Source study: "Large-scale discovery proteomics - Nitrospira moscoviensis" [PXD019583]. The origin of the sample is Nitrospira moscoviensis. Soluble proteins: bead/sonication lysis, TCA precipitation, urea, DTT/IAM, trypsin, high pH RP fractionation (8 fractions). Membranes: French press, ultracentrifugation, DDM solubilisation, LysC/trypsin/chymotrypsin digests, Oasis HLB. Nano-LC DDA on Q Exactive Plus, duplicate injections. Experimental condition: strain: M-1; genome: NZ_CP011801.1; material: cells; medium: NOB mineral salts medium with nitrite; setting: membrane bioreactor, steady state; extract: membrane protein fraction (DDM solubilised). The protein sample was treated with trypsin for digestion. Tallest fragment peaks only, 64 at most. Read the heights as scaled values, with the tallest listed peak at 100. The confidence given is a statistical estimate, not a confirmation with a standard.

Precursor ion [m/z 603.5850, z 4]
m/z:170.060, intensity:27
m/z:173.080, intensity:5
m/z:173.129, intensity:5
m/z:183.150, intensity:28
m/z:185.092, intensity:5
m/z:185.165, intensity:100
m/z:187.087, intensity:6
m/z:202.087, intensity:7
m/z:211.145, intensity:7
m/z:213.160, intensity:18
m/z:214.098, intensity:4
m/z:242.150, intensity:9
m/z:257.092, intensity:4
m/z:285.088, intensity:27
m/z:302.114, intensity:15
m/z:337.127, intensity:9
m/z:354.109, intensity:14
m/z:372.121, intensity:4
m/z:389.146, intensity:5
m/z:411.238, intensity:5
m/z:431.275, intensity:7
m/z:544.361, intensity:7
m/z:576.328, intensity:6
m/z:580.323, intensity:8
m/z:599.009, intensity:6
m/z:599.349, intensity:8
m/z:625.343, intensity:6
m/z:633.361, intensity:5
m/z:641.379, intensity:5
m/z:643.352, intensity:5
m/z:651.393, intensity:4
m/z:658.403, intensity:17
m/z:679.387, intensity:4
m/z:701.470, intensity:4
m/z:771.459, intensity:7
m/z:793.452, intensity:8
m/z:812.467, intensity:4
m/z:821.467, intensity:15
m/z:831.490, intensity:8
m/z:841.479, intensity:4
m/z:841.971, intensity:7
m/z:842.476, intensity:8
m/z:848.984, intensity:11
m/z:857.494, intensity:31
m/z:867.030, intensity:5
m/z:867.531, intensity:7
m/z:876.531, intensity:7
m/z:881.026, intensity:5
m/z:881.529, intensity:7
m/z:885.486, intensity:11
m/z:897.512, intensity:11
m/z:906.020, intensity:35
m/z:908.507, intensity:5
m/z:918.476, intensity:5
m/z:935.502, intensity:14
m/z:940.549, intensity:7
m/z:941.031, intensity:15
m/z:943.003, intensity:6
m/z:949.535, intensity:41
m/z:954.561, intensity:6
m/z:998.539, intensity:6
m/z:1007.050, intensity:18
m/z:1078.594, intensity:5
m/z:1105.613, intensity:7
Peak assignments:
183.150,int(PL-28)
185.092,int(SP)
185.165,a2
211.145,int(PL)
213.160,b2
302.114,int(WD)
389.146,int(WDS)
411.238,y6^2
431.275,y3
544.361,y4
633.361,y16^3
641.379,y5-17
658.403,y5
821.467,y6
848.984,y14-17^2
857.494,y14^2
897.512,y15-17^2
906.020,y15^2
918.476,y7-17
935.502,y7
941.031,y16-17^2
949.535,y16^2
998.539,y17-17^2
1007.050,y17^2
1105.613,y9
Call: VIWDSPPLREIGLNYNIRQK
Chance of being right: 99%
Competing matches: none
Modifications: none
Chemical formula: C110H175N31O30
Calculated mass: 2410.3121 Da
Backbone bonds with an ion: 11 of 19
Protein: Uncharacterized protein (NITMOv2_2263, A0A0K2GCT6)
Organism: Nitrospira moscoviensis
Measured neutral mass: 2410.311 Da